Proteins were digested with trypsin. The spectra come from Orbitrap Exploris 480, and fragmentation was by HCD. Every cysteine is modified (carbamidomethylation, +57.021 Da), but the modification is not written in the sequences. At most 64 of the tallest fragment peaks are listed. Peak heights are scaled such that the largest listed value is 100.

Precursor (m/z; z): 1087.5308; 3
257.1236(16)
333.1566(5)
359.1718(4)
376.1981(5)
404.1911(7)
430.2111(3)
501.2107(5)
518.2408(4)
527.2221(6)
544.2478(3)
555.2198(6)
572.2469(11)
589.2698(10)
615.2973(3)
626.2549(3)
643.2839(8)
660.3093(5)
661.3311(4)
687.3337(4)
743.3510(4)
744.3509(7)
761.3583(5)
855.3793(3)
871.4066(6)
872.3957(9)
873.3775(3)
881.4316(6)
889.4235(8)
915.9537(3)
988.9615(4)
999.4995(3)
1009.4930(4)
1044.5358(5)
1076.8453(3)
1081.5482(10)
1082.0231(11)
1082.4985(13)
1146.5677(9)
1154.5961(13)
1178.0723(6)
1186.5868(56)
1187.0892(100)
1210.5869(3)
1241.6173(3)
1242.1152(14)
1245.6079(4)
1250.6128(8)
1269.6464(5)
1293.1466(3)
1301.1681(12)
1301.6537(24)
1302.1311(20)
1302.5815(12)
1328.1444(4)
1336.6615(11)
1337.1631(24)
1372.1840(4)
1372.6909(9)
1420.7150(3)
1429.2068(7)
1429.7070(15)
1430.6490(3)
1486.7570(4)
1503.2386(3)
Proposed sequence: ANAFNAATQPLGQM(ox)ANSAIQVHQGYSQAEVK
Estimated confidence: probable
Modified residues: oxidation on M14 | Precursor error: +0.8 ppm | Matched intensity: 70% | Backbone bonds with an ion: 14 of 30 | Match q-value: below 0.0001 | Observed mass: 3259.571 Da
Ions assigned:
y22++ 13C	1187.0892
y22++	1186.5868
y25++ 13C	1337.1631
b3	257.1236
y27++ 13C	1429.7070
y23-NH3++	1242.1152
b6-NH3	572.2469
y25++	1336.6615
b11-H2O	1081.5482
b6	589.2698
y10	1146.5677
y26++ 13C	1372.6909
b9-NH3	872.3957
b9	889.4235
b7-NH3	643.2839
y23++	1250.6128
b4	404.1911
y27++	1429.2068
b9-H2O	871.4066
y8	881.4316
y22-NH3++	1178.0723
a4	376.1981
b7	660.3093
int NAF	333.1566
b5-NH3	501.2107
b8	761.3583
b8-H2O	743.3510
y9	1009.4930
y25-NH3++	1328.1444
y18++	988.9615
b5	518.2408
y12++	687.3337
y26++	1372.1840
y11	1245.6079
y13	1486.7570
b24-NH3++	1210.5869
y23-H2O++	1241.6173